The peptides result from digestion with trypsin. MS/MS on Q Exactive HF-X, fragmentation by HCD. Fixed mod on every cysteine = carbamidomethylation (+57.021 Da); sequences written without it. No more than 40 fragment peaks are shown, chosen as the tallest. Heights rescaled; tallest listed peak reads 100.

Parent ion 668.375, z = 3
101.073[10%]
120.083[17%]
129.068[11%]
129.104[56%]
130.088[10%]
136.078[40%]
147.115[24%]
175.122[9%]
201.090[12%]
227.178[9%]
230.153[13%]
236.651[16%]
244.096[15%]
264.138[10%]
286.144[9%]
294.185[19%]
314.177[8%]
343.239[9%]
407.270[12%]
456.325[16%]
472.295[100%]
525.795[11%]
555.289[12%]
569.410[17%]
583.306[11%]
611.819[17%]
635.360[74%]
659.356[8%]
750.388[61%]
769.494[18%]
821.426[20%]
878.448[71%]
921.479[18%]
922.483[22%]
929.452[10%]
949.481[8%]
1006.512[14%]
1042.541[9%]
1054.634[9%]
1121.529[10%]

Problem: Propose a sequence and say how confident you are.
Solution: TKILIAELDGAGADYPLSR (0.99)

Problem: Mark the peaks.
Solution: y1 175.122 | y4 472.295 | y4++ 236.651 | y5 635.360 | y6 750.388 | y7 821.426 | y8 878.448 | y9 949.481 | y10 1006.512 | y11 1121.529 | b2 230.153 | b3 343.239 | b4 456.325 | b5 569.410 | b7 769.494 | b10 1054.634 | GA-CO internal 101.073 | GA internal 129.068 | AE internal 201.090 | IL internal 227.178 | DGA internal 244.096 | LDG internal 286.144 | IAE internal 314.177 | imm. Y 136.078

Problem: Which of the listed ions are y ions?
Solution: y1, y4, y5, y6, y7, y8, y9, y10 and y11.

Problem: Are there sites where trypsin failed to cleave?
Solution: 1: after K2.

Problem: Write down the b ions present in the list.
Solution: b2, b3, b4, b5, b7 and b10.